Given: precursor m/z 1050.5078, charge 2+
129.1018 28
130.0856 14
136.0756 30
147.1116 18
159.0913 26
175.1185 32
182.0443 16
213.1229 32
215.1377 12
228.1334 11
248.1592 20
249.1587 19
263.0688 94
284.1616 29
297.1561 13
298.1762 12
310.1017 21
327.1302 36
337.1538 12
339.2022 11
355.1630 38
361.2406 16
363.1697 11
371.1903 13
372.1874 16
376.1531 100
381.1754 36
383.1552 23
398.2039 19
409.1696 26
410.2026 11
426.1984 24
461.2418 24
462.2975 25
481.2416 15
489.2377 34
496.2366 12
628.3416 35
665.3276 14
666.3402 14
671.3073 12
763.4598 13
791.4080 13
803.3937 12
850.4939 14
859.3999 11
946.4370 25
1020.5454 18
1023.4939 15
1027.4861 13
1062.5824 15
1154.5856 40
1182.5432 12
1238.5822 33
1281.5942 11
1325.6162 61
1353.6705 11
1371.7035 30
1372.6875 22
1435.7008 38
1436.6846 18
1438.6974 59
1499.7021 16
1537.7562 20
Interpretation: [+27.9949]-LAASGEGGLQELSGHFENQK [0.35]; else something else [0.65]
Precursor neutral mass: 2099.001 Da
Annotation:
129.1018 28 y(1)-18
130.0856 14 y(1)-17
136.0756 30 ?
147.1116 18 y(1)
159.0913 26 ?
175.1185 32 ?
182.0443 16 ?
213.1229 32 b(2)
215.1377 12 ?
228.1334 11 ?
248.1592 20 ?
249.1587 19 ?
263.0688 94 ?
284.1616 29 b(3)
297.1561 13 ?
298.1762 12 ?
310.1017 21 ?
327.1302 36 ?
337.1538 12 ?
339.2022 11 ?
355.1630 38 ?
361.2406 16 ?
363.1697 11 ?
371.1903 13 b(4)
372.1874 16 y(3)-17
376.1531 100 ?
381.1754 36 ?
383.1552 23 ?
398.2039 19 ?
409.1696 26 ?
410.2026 11 b(5)-18
426.1984 24 ?
461.2418 24 ?
462.2975 25 ?
481.2416 15 ?
489.2377 34 ?
496.2366 12 ?
628.3416 35 ?
665.3276 14 y(5)
666.3402 14 ?
671.3073 12 b(8)
763.4598 13 ?
791.4080 13 ?
803.3937 12 ?
850.4939 14 ?
859.3999 11 y(7)
946.4370 25 y(8)
1020.5454 18 ?
1023.4939 15 b(11)-18
1027.4861 13 ?
1062.5824 15 ?
1154.5856 40 b(12)
1182.5432 12 ?
1238.5822 33 ?
1281.5942 11 b(14)-17
1325.6162 61 ?
1353.6705 11 ?
1371.7035 30 ?
1372.6875 22 ?
1435.7008 38 b(15)
1436.6846 18 ?
1438.6974 59 ?
1499.7021 16 ?
1537.7562 20 ?

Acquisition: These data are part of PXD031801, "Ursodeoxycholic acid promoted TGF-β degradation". Species of origin: Mus musculus. The proteins had been digested by trypsin. Instrument and fragmentation method: Orbitrap Fusion Lumos, HCD.